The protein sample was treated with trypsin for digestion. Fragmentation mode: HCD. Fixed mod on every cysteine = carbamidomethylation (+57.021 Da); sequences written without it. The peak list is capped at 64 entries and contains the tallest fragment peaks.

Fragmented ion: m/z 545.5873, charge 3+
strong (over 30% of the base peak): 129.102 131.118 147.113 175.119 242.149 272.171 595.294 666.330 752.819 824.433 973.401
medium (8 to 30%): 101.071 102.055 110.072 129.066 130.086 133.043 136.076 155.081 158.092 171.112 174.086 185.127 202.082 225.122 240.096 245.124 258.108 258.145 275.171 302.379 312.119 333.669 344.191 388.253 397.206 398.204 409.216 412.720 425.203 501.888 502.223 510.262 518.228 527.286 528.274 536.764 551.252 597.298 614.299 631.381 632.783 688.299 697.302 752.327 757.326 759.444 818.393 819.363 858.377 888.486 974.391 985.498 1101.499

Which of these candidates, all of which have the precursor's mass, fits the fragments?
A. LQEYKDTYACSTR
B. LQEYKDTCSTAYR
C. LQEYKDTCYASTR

It is B, LQEYKDTCSTAYR. Matched b and y ions: 9 for A, 12 for B and 10 for C.

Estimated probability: 99%
Interpreted peaks: y1+ at 175.119; b2+ at 242.149; y8+ at 973.401; y12-NH3++ at 752.819; y7+ at 858.377; y5+ at 597.298; y9++ at 551.252; y11-H2O++ at 688.299; imm. Y at 136.076; y6+ at 757.326; y4+ at 510.262; y10++ at 632.783; imm. E at 102.055; b2-NH3+ at 225.122; y8+ iso1 at 974.391; imm. Q at 101.071; y3+ at 409.216; imm. C(cam) at 133.043; y12-H2O++ at 752.327; y1-NH3+ at 158.092; y11++ at 697.302; y9+ at 1101.499